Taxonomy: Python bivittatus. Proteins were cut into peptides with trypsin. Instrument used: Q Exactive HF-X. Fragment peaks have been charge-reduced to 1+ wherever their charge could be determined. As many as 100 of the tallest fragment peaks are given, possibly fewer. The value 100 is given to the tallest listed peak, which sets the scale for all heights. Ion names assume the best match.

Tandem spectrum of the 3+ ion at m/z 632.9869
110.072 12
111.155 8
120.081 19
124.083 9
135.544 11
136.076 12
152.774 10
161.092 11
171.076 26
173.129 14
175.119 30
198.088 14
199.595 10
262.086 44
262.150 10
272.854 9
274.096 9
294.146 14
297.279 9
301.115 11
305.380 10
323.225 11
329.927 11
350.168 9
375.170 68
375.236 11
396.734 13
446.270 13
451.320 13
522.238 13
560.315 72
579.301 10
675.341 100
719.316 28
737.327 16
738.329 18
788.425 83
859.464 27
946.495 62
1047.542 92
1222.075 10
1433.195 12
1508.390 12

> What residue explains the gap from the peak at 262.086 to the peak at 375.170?
With a residue mass of 113.084, leucine or isoleucine (L/I) matches the gap of 113.084.

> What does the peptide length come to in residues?
17 residues long.

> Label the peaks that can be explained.
  120.081 imm. F
  175.119 y1
  198.088 b2-CH4SO
  262.086 b2
  262.150 y2
  301.115 int. DNA
  375.170 b3
  375.236 y3
  446.270 y4
  522.238 b4
  560.315 y5
  675.341 y6
  719.316 b6-H2O
  737.327 b6
  788.425 y7
  859.464 y8
  946.495 y9
  1047.542 y10

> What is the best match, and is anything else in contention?
  M[+15.9949]NLFQSITSALDNALSR (near certain, 99%)

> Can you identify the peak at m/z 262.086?
The ion at m/z 262.086 is b2, corresponding to the first 2 residues (MN), charge 1+.

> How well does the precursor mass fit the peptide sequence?
Taking 632.9876 as the calculated m/z, the error equals -1.2 ppm.